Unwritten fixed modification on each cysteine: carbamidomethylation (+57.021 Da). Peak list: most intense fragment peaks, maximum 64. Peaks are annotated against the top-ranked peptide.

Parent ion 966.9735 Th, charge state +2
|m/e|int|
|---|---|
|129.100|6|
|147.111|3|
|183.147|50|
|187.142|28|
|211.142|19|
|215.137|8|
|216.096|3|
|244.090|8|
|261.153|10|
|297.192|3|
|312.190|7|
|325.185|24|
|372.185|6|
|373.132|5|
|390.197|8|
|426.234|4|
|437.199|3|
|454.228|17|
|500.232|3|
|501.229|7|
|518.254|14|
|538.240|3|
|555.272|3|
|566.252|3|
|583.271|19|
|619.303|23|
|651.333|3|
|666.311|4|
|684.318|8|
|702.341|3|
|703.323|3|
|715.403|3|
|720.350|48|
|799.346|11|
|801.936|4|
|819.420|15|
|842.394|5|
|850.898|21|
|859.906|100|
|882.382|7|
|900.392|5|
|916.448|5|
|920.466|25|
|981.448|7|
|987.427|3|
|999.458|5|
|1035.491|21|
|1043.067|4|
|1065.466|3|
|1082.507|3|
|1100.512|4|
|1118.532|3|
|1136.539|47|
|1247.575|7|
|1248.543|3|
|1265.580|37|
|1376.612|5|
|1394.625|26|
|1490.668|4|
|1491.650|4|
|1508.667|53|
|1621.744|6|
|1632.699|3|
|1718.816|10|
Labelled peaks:
147.11 → y(1) +K
261.15 → y(2) +N
390.20 → y(3) +E
518.25 → y(4) +Q
619.30 → y(5) +T
720.35 → y(6) +T
819.42 → y(7) +V
920.47 → y(8) +T
1035.49 → y(9) +D
1136.54 → y(10) +T
1265.58 → y(11) +E
1394.63 → y(12) +E
1508.67 → y(13) +N
1621.74 → y(14) +I
1718.82 → y(15) +P
859.91 → y(15)++
916.45 → y(16)++ +L
215.14 → b(2) +TL
312.19 → b(3) +P
129.10 → y(1)-H2O
372.19 → y(3)-H2O
501.23 → y(4)-NH3
702.34 → y(6)-H2O
703.32 → y(6)-NH3
1118.53 → y(10)-H2O
1247.58 → y(11)-H2O
1248.54 → y(11)-NH3
1376.61 → y(12)-H2O
1490.67 → y(13)-H2O
1491.65 → y(13)-NH3
850.90 → y(15)-H2O++
651.33 → b(6)-NH3
187.14 → a(2)
183.15 → int. LP-CO
211.14 → int. LP
216.10 → int. NE-CO
244.09 → int. NE
325.19 → int. PIN
373.13 → int. NEE
454.23 → int. PINE
583.27 → int. PINEE
684.32 → int. PINEET
Peptide: TLPINEETDTVTTQENK [almost certain, 99%]
Mods: none | Elemental formula: C80H133N21O34 | Precursor error: +0.0 ppm | Bond coverage: 16 of 16 | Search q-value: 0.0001

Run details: Biological source: Lathyrus oleraceus. Digestion protease: trypsin. The peptides were measured on Orbitrap Eclipse.